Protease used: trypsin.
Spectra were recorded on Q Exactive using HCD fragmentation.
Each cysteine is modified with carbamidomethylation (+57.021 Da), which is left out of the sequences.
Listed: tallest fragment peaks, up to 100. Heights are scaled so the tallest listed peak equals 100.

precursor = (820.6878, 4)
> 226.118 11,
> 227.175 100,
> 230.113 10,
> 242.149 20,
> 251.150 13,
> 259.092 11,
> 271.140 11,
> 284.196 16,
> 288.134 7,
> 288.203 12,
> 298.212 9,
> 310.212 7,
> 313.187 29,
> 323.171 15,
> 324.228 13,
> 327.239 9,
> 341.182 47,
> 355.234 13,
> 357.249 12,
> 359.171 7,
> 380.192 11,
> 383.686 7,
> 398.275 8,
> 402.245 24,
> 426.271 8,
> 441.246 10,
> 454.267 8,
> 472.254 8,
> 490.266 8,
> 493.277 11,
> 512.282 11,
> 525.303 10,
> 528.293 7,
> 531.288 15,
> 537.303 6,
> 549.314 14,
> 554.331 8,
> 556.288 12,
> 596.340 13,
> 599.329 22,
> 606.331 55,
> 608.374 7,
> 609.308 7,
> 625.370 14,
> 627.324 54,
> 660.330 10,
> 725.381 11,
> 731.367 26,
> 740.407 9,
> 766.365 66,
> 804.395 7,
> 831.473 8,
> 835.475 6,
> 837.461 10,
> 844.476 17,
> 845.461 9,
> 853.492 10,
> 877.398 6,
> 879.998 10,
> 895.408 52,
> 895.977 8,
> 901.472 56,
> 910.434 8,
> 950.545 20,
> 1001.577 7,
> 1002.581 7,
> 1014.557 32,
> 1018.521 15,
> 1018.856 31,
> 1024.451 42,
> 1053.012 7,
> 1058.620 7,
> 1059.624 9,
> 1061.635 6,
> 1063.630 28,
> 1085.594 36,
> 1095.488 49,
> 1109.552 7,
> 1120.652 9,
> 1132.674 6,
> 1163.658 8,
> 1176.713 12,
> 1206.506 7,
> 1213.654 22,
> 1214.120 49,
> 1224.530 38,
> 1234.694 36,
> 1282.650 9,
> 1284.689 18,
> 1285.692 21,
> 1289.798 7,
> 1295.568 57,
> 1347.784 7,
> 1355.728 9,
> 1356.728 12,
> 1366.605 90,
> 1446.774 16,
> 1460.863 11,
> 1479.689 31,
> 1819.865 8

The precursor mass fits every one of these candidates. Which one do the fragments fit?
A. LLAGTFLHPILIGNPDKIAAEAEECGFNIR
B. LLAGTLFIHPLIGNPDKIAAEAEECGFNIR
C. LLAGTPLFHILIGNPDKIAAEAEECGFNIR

A (LLAGTFLHPILIGNPDKIAAEAEECGFNIR). Matched b and y ions per candidate: 28 for A, 25 for B and 25 for C.

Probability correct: 99%
Assigned peaks: 227.175 = b2 | 230.113 = internal AGT | 242.149 = internal LAG | 251.150 = internal LH | 259.092 = internal EE | 288.203 = y2 | 298.212 = b3 | 324.228 = internal PIL | 327.239 = a4 | 341.182 = internal PDK | 355.234 = b4 | 383.686 = y6++ | 402.245 = y3 | 454.267 = internal PDKI | 525.303 = internal PDKIA | 549.314 = y4 | 596.340 = internal PDKIAA | 606.331 = y5 | 608.374 = internal PILIGN | 766.365 = y6 | 804.395 = y14++ | 835.475 = b8-H2O | 853.492 = b8 | 877.398 = y7-H2O | 895.408 = y7 | 910.434 = y16++ | 950.545 = b9 | 1018.521 = y28+++ | 1018.856 = y28+++ M+1 | 1024.451 = y8 | 1063.630 = b10 | 1095.488 = y9 | 1176.713 = b11 | 1214.120 = y22++ | 1224.530 = y10 | 1282.650 = y23++ | 1289.798 = b12 | 1295.568 = y11 | 1366.605 = y12 | 1460.863 = b14 | 1479.689 = y13 | 1819.865 = y16
Likely interfering peptide: IGIAAQALGIAEGALDR (2+, m/z 819.97): 284.196 = b3 | 426.271 = b5 | 531.288 = y5 | 554.331 = b6 | 625.370 = b7 | 660.330 = y6 | 731.367 = y7 | 901.472 = y9 | 1014.557 = y10 | 1085.594 = y11 | 1213.654 = y12 | 1284.689 = y13 | 1355.728 = y14